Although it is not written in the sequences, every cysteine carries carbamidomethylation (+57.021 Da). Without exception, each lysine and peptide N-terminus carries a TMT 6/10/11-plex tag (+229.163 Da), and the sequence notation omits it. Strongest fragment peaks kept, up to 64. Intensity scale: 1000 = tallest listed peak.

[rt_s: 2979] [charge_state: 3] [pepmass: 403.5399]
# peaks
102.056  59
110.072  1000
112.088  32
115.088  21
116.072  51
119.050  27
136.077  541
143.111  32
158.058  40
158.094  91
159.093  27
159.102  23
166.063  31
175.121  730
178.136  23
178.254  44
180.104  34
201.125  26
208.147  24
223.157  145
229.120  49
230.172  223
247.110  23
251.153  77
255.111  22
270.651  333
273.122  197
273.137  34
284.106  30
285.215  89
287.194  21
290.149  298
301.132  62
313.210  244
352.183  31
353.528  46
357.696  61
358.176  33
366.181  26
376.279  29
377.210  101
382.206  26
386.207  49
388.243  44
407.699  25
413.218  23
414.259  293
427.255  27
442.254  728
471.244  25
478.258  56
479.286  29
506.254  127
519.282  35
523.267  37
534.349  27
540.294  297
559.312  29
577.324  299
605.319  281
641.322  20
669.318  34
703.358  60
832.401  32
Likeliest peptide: M[Oxidation]EYHIDR (99%)
Molecular formula: C49[13C]4H82N13[15N]O16S
Theoretical neutral mass: 1207.5858 Da
Error: +9.9 ppm
Backbone bonds with an ion: 5 of 6
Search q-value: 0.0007
From protein: RNA-binding S4 domain protein (Dhaf_4044, B8FT38)
Position in protein: 1-7
Observed mass: 1207.598 Da
Residues the ladder does not order: H4-I5
Assigned peaks:
110.072,H immonium
175.121,y1
442.254,b2-CH4SO
136.077,Y immonium
270.651,y4 2+
290.149,y2
540.294,y4
605.319,b3-CH4SO
230.172,whole tag
273.122,y2-NH3
223.157,HI-CO internal
506.254,b2
377.210,b1
158.094,y1-NH3
251.153,HI internal
301.132,YH internal
703.358,y5
102.056,E immonium
478.258,a2
386.207,y3-NH3
229.120,ID internal
523.267,y4-NH3
669.318,b3
273.137,YH-CO internal
832.401,y6
112.088,R-NH3 immonium
352.183,y5 2+
366.181,HID internal
382.206,parent-CH4SO 3+
201.125,ID-CO internal
407.699,y6-H2O 2+
641.322,a3

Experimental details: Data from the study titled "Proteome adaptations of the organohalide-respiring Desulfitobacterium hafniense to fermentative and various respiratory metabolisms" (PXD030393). The sample was taken from Desulfitobacterium hafniense DCB-2. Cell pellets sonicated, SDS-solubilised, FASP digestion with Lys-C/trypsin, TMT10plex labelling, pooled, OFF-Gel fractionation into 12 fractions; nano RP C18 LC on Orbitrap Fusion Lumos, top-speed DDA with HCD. Sample conditions: strain: DCB-2; material: cells; extract: OFF-Gel peptide fraction; fraction: 05. The protease used was trypsin. How were the spectra acquired? On Orbitrap Fusion Lumos, using HCD.